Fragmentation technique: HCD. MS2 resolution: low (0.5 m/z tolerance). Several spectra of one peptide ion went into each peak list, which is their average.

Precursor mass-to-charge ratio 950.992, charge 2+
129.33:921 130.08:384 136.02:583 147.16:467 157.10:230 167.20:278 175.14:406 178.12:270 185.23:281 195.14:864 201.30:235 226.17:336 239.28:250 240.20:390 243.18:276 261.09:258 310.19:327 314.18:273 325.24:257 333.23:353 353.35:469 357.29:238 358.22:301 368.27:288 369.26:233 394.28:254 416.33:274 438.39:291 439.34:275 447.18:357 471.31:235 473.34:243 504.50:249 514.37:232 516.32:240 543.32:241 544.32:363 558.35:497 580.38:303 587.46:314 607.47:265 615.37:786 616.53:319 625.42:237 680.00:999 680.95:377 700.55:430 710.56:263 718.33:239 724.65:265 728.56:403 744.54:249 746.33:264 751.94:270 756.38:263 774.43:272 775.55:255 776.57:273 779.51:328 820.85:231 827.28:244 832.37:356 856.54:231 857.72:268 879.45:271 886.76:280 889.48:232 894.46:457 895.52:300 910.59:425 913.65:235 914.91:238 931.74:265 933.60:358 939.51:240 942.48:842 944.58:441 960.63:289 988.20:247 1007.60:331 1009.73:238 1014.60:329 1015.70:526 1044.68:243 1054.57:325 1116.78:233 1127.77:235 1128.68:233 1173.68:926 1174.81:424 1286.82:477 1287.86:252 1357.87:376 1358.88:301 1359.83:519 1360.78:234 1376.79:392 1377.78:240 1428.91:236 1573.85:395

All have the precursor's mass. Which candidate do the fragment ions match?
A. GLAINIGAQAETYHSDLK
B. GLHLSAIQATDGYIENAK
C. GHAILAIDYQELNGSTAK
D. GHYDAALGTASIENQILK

(D)
Ion types: b and y; matched: 2 for A, 2 for B, 2 for C and 21 for D.

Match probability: 99%
Marked peaks: 136.02 (Imm-Y); 147.16 (y1+); 167.20 (a2+); 195.14 (b2+); 358.22 (b3+); 473.34 (b4+); 516.32 (a5+); 544.32 (b5+); 587.46 (y11++); 615.37 (y5+ or b6+); 744.54 (y6+); 857.72 (y7+); 939.51 (b10-H2O+); 944.58 (y8+); 1015.70 (y9+); 1044.68 (b11+); 1116.78 (y10+); 1173.68 (y11+); 1174.81 (y11+ 13C); 1286.82 (y12+); 1287.86 (y12+ 13C); 1357.87 (y13+); 1358.88 (y13+ 13C); 1428.91 (y14+)